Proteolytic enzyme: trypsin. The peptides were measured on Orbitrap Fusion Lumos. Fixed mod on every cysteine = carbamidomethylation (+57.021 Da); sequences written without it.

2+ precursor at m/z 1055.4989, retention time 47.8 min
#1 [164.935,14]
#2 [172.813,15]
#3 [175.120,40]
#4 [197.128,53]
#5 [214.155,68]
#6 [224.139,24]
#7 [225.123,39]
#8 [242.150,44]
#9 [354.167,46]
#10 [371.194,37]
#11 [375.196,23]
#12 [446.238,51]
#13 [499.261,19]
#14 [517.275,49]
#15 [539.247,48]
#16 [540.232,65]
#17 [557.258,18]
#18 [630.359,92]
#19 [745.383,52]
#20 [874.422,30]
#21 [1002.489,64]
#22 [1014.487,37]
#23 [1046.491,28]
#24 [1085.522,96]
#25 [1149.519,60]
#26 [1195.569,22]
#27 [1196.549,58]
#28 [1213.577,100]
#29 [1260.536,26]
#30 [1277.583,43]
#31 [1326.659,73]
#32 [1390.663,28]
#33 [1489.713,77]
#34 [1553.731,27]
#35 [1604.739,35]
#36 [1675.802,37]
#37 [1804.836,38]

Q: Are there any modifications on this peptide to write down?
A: Yes. On the peptide: oxidation on M9.

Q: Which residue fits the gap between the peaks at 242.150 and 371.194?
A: The residue mass of glutamate (E) is 129.043, which matches the gap of 129.044.

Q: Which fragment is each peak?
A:
mz,ion
1213.577,y11-CH4SO+
1085.522,y10-CH4SO+
630.359,y6+
214.155,a2+
540.232,b5-NH3+
1002.489,y9+
1149.519,y10+
745.383,y7+
446.238,y4+
517.275,y5+
539.247,b5-H2O+
354.167,b3-NH3+
242.150,b2+
1277.583,y11+
175.120,y1+
225.123,b2-NH3+
1804.836,y16-CH4SO+
371.194,b3+
1675.802,y15-CH4SO+
874.422,y8+
1046.491,prec-H2O++
1390.663,y12+
1553.731,y13+
1260.536,y11-NH3+
224.139,b2-H2O+
375.196,y3+
499.261,y5-H2O+
557.258,b5+

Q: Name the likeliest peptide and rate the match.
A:
#1 QLEADYLQM(+15.99)QEDLAAAER [0.99]

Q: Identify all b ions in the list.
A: b2, b3 and b5.

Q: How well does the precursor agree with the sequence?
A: With a calculated m/z of 1055.4915, the error comes to +7.0 ppm.